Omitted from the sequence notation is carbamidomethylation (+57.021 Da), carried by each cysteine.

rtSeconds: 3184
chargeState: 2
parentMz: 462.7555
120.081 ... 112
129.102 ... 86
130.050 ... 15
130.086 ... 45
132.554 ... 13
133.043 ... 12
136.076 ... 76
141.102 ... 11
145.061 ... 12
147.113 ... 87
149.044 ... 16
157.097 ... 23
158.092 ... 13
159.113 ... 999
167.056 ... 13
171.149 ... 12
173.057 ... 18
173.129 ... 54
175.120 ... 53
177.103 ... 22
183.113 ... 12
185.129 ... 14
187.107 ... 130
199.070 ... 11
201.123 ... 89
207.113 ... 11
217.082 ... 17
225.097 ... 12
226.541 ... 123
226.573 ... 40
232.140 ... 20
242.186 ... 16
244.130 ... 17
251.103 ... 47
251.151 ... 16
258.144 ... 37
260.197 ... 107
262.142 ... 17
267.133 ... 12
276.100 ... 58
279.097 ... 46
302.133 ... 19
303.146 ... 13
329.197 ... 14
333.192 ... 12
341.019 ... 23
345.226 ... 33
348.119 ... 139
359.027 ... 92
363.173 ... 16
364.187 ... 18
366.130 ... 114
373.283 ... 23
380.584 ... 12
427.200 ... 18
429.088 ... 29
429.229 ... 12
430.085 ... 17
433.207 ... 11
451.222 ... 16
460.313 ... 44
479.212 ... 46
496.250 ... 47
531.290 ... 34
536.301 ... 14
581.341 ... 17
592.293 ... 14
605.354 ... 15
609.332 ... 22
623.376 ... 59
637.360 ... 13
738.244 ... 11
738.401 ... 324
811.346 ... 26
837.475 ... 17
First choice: SVDYSLLK (80%); SVDYSLIK (20%)
Peak labels (best match):
y1: 147.113
y2: 260.197
y3: 373.283
y4: 460.313
y5: 623.376
y6: 738.401
y7: 837.475
b2: 187.107
b3: 302.133
y1-H2O: 129.102
y1-NH3: 130.086
y2-H2O: 242.186
a2: 159.113
internal-SL-CO: 173.129
internal-SL-H2O: 183.113
internal-SL: 201.123
internal-YS: 251.103
internal-DY: 279.097
internal-DYS-H2O: 348.119
internal-YSL: 364.187
internal-DYS: 366.130
internal-DYSL: 479.212
imm Y: 136.076

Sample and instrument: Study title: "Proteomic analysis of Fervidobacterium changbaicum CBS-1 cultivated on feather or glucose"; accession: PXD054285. The analysed material came from Fervidobacterium changbaicum. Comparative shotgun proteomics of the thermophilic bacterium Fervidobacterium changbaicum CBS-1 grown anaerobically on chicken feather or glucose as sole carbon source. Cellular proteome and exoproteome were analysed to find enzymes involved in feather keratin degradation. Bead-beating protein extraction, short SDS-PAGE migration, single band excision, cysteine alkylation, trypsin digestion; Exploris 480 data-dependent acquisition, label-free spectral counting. The proteins underwent trypsin digestion. The mass spectrometer was Orbitrap Exploris 480.